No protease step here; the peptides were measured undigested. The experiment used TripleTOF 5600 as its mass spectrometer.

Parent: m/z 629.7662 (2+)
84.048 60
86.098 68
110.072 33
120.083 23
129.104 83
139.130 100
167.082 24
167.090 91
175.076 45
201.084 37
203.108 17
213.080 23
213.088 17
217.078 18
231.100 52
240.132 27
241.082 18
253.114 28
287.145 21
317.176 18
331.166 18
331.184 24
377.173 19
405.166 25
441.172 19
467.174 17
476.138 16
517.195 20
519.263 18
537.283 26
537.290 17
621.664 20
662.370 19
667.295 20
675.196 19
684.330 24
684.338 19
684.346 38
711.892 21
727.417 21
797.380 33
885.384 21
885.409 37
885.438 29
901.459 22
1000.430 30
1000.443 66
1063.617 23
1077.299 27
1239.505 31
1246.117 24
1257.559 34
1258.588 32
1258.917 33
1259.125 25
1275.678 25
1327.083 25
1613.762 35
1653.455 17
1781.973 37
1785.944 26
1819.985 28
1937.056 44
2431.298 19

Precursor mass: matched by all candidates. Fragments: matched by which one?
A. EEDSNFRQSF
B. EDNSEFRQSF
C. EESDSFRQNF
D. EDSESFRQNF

EEDSNFRQSF, listed as A. The counts of b and y ions that match are 5 for A, 3 for B, 1 for C and 0 for D.

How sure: 0.99
Marked peaks:
imm F: 120.083
a2: 231.100
b2-H2O: 241.082
y2: 253.114
y4-H2O: 519.263
y4: 537.283
y5: 684.346
y7: 885.409
y8: 1000.443